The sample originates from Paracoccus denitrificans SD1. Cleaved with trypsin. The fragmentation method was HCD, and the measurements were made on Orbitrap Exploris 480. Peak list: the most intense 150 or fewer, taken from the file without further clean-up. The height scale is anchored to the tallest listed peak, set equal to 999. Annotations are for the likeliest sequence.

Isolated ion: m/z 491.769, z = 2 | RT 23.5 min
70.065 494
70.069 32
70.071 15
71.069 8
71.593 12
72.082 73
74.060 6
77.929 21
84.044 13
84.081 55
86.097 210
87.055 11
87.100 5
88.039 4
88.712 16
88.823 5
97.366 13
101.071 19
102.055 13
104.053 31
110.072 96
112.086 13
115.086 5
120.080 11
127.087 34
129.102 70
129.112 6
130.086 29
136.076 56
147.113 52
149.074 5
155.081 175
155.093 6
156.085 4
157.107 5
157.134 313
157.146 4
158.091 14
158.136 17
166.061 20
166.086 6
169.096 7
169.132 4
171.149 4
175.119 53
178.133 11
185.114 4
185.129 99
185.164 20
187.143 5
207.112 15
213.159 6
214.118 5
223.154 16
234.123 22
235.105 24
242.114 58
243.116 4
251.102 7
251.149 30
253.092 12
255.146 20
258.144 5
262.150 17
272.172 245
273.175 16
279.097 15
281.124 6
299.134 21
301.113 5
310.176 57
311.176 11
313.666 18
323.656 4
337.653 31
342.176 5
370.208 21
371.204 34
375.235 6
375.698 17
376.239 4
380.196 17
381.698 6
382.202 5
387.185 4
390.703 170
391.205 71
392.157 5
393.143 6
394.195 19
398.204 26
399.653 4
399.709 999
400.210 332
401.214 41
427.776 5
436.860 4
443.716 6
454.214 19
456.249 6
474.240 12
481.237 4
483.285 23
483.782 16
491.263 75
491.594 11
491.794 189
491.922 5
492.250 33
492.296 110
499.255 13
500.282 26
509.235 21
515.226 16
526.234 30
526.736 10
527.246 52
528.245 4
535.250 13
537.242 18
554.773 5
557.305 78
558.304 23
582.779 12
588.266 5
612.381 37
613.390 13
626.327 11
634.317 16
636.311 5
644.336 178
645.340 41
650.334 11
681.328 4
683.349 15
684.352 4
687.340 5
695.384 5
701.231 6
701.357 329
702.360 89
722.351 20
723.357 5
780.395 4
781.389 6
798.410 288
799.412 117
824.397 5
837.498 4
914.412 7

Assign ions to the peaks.
- 175.119: y1 +R
- 272.172: y2 +P
- 500.282: y4 +VE
- 557.305: y5 +G
- 644.336: y6 +S
- 701.357: y7 +G
- 798.410: y8 +P
- 399.709: y8^2
- 456.249: y9^2 +L
- 185.129: b2 +AL
- 157.107: y1-H2O
- 158.091: y1-NH3
- 255.146: y2-NH3
- 626.327: y6-H2O
- 313.666: y6-H2O^2
- 683.349: y7-H2O
- 342.176: y7-H2O^2
- 780.395: y8-H2O
- 781.389: y8-NH3
- 390.703: y8-H2O^2
- 157.134: a2
- 127.087: int. PG-CO
- 155.081: int. PG
- 242.114: int. PGS
- 299.134: int. PGSG
- 398.204: int. PGSGV
- 527.246: int. PGSGVE
- 70.065: imm P
- 72.082: imm V
- 84.044: imm E-H2O
- 86.097: imm L/I
- 102.055: imm E
- 112.086: imm R-NH3
- 129.112: imm R
- 71.069: imm P 13C
- 87.100: imm L/I 13C
- 156.085: int. PG 13C
- 158.136: a2 13C
- 243.116: int. PGS 13C
- 273.175: y2 13C
- 391.205: y8-H2O^2 13C
- 400.210: y8^2 13C
- 528.245: int. PGSGVE 13C
- 558.304: y5 13C
- 645.340: y6 13C
- 684.352: y7-H2O 13C
- 702.360: y7 13C
- 799.412: y8 13C

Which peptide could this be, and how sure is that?
ALPGSGVEPR
Assignment confidence: 99%
Not ruled out: none

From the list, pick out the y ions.
y1, y2, y4, y5, y6, y7, y8 and y9.

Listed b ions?
b2.